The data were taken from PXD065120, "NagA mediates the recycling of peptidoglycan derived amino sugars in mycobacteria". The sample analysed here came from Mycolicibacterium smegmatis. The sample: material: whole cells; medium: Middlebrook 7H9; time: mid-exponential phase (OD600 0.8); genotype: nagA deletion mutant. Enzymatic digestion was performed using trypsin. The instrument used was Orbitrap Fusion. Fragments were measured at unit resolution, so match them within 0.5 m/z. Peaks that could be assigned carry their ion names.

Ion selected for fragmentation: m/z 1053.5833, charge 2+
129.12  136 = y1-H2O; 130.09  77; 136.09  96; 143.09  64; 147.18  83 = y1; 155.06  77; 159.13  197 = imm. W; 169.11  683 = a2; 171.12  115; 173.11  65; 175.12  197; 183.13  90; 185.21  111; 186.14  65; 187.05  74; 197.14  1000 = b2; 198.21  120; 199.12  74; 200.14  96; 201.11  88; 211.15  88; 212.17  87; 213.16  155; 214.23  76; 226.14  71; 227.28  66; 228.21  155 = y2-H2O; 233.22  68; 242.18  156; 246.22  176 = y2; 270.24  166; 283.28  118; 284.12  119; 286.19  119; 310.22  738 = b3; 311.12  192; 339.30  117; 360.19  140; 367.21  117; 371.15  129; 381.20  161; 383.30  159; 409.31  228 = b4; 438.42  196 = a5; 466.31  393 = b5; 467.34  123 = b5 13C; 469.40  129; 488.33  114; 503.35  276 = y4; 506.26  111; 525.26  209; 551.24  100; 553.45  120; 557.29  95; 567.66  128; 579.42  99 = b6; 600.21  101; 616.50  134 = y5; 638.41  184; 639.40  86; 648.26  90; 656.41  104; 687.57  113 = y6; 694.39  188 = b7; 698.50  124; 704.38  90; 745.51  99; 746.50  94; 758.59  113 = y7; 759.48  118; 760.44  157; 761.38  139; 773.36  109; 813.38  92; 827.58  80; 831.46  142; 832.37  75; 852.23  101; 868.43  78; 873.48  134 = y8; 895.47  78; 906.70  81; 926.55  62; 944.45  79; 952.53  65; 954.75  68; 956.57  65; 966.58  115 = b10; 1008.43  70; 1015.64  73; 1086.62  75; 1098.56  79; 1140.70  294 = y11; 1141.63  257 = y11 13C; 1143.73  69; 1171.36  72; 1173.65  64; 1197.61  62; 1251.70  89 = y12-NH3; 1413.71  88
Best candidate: PVIVGIDGSQPAVDAAIWAVK
Confidence: very high
Lower-ranked matches: -
Modified residues: none | Calculated mass: 2105.1521 Da | Share of listed intensity explained: 43% | Cleavages seen: 14 of 20 | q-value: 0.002 | Precursor neutral mass: 2105.152 Da | Residues the ladder does not order: P1-V2, G8-Q10, P11-V13, W18-A19